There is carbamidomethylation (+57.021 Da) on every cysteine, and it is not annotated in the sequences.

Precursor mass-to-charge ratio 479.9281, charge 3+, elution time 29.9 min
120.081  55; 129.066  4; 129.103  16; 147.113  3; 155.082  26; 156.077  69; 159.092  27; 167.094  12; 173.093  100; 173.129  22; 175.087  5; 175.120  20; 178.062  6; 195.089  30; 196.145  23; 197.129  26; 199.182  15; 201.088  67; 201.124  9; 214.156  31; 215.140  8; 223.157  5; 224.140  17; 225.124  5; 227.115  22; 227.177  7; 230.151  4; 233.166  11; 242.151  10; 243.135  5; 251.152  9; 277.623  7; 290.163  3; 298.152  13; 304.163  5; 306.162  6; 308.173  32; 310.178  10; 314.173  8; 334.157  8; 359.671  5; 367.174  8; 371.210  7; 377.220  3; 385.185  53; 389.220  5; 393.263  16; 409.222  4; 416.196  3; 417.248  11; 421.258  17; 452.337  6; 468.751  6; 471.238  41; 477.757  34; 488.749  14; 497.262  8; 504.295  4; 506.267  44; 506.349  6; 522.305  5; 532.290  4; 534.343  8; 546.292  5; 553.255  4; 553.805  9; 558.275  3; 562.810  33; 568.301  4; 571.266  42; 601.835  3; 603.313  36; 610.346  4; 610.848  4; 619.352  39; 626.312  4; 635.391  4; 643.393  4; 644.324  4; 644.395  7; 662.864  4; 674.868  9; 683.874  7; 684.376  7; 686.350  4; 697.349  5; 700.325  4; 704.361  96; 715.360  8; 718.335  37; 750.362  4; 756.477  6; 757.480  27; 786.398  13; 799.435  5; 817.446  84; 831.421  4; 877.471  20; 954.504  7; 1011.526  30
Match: AELLGHLTGELER (high)
Chemical formula: C62H104N18O21 | Calculated mass: 1436.7623 Da | Mass error: +0.1 ppm | Share of listed intensity explained: 51% | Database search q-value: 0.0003 | Organism: Homo sapiens | Measured neutral mass: 1436.762 Da | Residues the ladder does not order: none
Explained peaks: y1 (175.120), y2 (304.163), y3 (417.248), y4 (546.292), y5 (603.313), y6 (704.361), y7 (817.446), y7++ (409.222), y8 (954.504), y8++ (477.757), y9 (1011.526), y9++ (506.267), y10++ (562.810), y11++ (619.352), y12++ (683.874), b2 (201.088), b3 (314.173), y6-H2O (686.350), y7-H2O (799.435), y8-H2O++ (468.751), y9-H2O++ (497.262), y10-H2O++ (553.805), y11-H2O++ (610.346), y12-H2O++ (674.868), a2 (173.093), internal GH-CO (167.094), internal GH (195.089), internal LT-H2O (197.129), internal LL-CO (199.182), internal LT (215.140), internal HL-CO (223.157), internal EL-H2O (225.124), internal LL (227.177), internal EL (243.135), internal HL (251.152), internal LGH (308.173), internal LLGH (421.258), y11-H2O++ M+1 (610.848), y12++ M+1 (684.376)

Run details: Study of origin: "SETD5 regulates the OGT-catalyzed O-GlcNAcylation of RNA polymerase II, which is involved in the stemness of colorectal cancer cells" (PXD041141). The sample material stems from Homo sapiens. Sample conditions: strain: HEK293T; material: cells, anti-FLAG immunoprecipitate (SETD5 gel band); genotype: Flag-SETD5 and OGT overexpression; treatment: Thiamet-G (OGA inhibitor); extract: anti-FLAG immunoprecipitation, in-gel tryptic digest. Enzyme used for proteolysis: trypsin. The peptide ions were fragmented by HCD; the mass spectrometer was Orbitrap Fusion Lumos.